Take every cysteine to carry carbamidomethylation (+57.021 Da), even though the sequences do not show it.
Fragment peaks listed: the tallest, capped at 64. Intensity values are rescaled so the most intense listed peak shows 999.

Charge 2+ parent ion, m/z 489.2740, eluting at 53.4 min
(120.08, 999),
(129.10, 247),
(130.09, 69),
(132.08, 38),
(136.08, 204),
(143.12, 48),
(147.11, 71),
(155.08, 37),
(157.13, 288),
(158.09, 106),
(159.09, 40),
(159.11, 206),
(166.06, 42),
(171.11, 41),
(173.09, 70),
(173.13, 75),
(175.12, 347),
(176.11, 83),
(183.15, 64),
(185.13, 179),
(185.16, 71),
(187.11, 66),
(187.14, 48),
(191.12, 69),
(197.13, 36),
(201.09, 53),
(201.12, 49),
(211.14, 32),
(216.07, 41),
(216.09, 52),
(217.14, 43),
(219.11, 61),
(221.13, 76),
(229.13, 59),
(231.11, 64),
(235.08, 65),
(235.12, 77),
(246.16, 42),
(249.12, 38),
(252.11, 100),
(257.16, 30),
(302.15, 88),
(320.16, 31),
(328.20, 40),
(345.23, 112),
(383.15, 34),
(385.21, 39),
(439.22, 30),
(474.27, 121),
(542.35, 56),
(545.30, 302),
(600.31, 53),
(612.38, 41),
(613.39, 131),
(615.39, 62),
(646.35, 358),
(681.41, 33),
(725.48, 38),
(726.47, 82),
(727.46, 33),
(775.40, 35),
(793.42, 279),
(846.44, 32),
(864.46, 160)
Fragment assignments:
- y(1), 175.12
- y(2), 246.16
- y(3), 345.23
- y(4), 474.27
- y(5), 545.30
- y(6), 646.35
- y(7), 793.42
- y(8), 864.46
- b(2), 185.13
- y(1)-NH3, 158.09
- y(2)-NH3, 229.13
- y(3)-NH3, 328.20
- y(7)-H2O, 775.40
- y(8)-H2O, 846.44
- a(2), 157.13
- int(VA-CO), 143.12
- int(TA-H2O), 155.08
- int(VA), 171.11
- int(TA), 173.09
- int(AF-CO), 191.12
- int(AE), 201.09
- int(AF), 219.11
- int(FT-CO), 221.13
- int(FT-H2O), 231.11
- int(FT), 249.12
- imm(F), 120.08
Candidates, best first:
1. LAFTAEVAR, 99%
Mods: none; Calculated mass: 976.5342 Da; Mass error: -0.7 ppm; Share of listed intensity explained: 61%; Cleavages seen: 8 of 8; Source protein: ATP synthase subunit delta (atpH, B4F0E4); Organism: Proteus mirabilis

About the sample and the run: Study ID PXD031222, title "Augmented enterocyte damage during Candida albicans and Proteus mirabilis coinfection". Organisms in this study: Candida albicans and Proteus mirabilis HI4320. Sample details: strain: HI4320; medium: KBM cell culture medium; treatment: none (unconditioned medium); time: 5 h. Protein cleavage by trypsin. Spectrometer: Q Exactive HF.